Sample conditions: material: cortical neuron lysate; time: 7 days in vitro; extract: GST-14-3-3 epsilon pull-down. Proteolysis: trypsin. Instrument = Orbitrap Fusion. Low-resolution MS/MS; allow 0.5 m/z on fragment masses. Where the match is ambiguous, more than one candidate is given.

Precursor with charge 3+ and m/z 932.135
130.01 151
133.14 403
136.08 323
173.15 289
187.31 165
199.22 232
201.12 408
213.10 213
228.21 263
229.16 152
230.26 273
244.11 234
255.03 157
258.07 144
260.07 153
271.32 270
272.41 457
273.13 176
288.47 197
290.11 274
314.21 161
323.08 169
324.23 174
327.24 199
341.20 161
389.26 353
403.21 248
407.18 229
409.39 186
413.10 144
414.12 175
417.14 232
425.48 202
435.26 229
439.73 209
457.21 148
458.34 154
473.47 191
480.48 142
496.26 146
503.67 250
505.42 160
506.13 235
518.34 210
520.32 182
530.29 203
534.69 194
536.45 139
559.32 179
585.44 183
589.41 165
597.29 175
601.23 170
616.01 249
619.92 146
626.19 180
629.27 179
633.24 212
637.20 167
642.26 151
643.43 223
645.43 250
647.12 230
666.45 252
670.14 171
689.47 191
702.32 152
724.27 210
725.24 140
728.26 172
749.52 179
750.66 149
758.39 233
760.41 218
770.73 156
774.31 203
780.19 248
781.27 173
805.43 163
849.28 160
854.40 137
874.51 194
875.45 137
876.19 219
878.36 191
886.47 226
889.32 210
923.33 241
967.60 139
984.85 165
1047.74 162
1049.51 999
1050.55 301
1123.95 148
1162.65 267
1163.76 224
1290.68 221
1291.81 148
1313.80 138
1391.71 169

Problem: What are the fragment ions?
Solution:
- 1049.51: y8
- 201.12: b2
- 389.26: y3
- 136.08: imm Y
- 1050.55: y8 isotope
- 173.15: a2
- 1162.65: y9
- 435.26: b4
- 1163.76: y9 isotope
- 643.43: b6-18
- 1290.68: y10
- 760.41: y6
- 518.34: y4
- 530.29: b5-18
- 520.32: a5
- 324.23: y5^2+
- 1391.71: y11
- 702.32: b13^2+
- 1291.81: y10 isotope

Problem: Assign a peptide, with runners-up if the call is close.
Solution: {"SLAYILGNQDTVQTQIC(cam)ELEETIR": "99%"}

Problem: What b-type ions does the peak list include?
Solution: b2, b4 and b13.

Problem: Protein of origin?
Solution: Tripartite motif-containing protein 46 (Trim46, A0A0G2JXN2), residues 277 to 300.

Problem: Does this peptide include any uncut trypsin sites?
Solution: No.

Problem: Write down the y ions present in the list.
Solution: y3, y4, y5, y6, y8, y9, y10 and y11.